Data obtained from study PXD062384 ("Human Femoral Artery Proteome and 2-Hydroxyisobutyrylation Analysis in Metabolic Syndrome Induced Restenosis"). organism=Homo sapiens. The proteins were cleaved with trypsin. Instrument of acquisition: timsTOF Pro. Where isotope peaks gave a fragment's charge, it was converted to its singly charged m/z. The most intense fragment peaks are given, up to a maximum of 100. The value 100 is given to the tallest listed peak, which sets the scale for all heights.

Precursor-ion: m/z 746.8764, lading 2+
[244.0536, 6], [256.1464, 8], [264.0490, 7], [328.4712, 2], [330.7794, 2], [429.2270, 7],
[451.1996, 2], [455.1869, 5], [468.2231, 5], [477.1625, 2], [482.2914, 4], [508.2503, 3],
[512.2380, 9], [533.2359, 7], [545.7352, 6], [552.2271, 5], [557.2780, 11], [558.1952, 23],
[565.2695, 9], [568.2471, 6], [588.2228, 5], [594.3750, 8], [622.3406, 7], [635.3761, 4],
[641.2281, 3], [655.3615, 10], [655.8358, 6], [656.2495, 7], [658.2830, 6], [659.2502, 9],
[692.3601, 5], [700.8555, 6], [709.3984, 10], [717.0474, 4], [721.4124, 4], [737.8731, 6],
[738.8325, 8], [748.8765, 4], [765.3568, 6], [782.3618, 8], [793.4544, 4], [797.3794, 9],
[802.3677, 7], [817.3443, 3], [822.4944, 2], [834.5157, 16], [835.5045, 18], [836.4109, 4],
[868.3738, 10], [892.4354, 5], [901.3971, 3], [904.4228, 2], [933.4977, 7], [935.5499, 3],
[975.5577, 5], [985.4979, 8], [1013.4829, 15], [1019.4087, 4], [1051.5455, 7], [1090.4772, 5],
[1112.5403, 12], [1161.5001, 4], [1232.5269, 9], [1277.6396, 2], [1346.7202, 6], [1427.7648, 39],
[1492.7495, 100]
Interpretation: M[Oxidation]GDTHTGLALVYAK
Confidence: strong, 90%
Calculated mass: 1491.7392 Da
Error: -0.6 ppm
Cleavages seen: 4 of 13
Neutral mass: 1491.738 Da
Interpreted peaks:
- 1492.7495: precursor
- 558.1952: b5
- 834.5157: y8
- 1013.4829: b10
- 1112.5403: b11
- 659.2502: b6
- 765.3568: b8-64
- 737.8731: precursor-18^2
- 641.2281: b6-18
- 935.5499: y9